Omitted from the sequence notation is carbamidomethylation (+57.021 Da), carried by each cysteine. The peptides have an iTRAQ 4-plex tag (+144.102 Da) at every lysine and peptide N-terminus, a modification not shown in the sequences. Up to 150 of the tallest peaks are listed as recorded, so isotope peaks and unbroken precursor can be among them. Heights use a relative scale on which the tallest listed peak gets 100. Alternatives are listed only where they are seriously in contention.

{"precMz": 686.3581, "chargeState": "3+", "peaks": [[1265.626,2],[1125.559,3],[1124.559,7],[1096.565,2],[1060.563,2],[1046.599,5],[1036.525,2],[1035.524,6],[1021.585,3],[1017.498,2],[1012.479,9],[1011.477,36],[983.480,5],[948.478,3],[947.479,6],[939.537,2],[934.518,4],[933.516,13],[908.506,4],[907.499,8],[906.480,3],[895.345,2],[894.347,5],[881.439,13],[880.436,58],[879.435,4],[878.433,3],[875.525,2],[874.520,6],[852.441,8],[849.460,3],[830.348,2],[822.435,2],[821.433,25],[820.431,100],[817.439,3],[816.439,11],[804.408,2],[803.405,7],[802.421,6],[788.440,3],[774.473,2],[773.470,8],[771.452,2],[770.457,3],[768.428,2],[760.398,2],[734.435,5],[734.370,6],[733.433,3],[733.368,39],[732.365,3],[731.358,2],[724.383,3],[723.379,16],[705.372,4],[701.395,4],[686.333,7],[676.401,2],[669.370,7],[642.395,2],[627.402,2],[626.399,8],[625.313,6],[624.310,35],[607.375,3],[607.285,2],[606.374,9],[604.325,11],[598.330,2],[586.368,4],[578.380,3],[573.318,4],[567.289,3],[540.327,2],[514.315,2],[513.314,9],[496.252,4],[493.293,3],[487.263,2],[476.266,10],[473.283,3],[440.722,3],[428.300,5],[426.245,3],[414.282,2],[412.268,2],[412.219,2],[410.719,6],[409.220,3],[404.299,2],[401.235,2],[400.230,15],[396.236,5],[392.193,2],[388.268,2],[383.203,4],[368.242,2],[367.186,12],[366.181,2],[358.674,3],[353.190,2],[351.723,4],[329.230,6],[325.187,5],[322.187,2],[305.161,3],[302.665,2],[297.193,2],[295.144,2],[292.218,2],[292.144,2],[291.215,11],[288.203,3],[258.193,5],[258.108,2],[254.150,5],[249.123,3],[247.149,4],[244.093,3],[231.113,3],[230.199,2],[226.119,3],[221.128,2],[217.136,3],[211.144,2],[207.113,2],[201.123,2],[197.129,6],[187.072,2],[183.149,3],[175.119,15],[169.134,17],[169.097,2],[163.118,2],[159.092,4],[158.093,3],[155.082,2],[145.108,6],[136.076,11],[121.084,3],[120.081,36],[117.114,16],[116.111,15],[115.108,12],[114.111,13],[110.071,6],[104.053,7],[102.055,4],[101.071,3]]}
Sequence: LAM(ox)QEFMILPVGASSFR
Probability correct: 99%
PTMs: oxidation on M3; Precursor mass error: -4.0 ppm; Intensity explained: 69%; Cleavages seen: 16 of 16; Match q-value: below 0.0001
Explained peaks: y1 = 175.119, y2 = 322.187, y3 = 409.220, y4 = 496.252, y5 = 567.289, y6 = 624.310, y7 = 723.379, y8 = 820.431, y8²⁺ = 410.719, y9 = 933.516, y10 = 1046.599, b1 = 258.193, b2 = 329.230, b3 = 476.266, b4 = 604.325, b5 = 733.368, b6 = 880.436, b7 = 1011.477, b8 = 1124.559, y1-NH3 = 158.093, y2-NH3 = 305.161, y3-NH3 = 392.193, y6-NH3 = 607.285, y7-H2O = 705.372, y7-H2O²⁺ = 353.190, y8-H2O = 802.421, y8-NH3 = 803.405, b3-CH4SO = 412.268, b4-CH4SO = 540.327, b5-CH4SO = 669.370, b6-CH4SO = 816.439, b7-CH4SO = 947.479, b8-CH4SO = 1060.563, a1 = 230.199, a6 = 852.441, a7 = 983.480, a8 = 1096.565, int PV-CO = 169.134, int LP-CO = 183.149, int PV = 197.129, int LP = 211.144, int PVG = 254.150, int QE = 258.108, int PVGA = 325.187, int PVGAS = 412.219, imm Q = 101.071, imm E = 102.055, imm M = 104.053, imm F = 120.081, whole tag = 145.108, reporter ion = 114.111, reporter ion = 115.108, reporter ion = 116.111, reporter ion = 117.114, imm F M+1 = 121.084, y6 M+1 = 625.313, y7 M+1 = 724.383, b5 M+1 = 734.370, y8-NH3 M+1 = 804.408, b6-CH4SO M+1 = 817.439, y8 M+1 = 821.433, y8 M+2 = 822.435, b6 M+1 = 881.439, y9 M+1 = 934.518, b7-CH4SO M+1 = 948.478, b7 M+1 = 1012.479, b8 M+1 = 1125.559

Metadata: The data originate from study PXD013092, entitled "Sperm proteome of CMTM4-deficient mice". The sample was prepared from Mus musculus. Recorded for this sample: material: sperm; itraq mix: Cmtm4 knockout and wild type. The protease used was trypsin. Instrument: Q Exactive.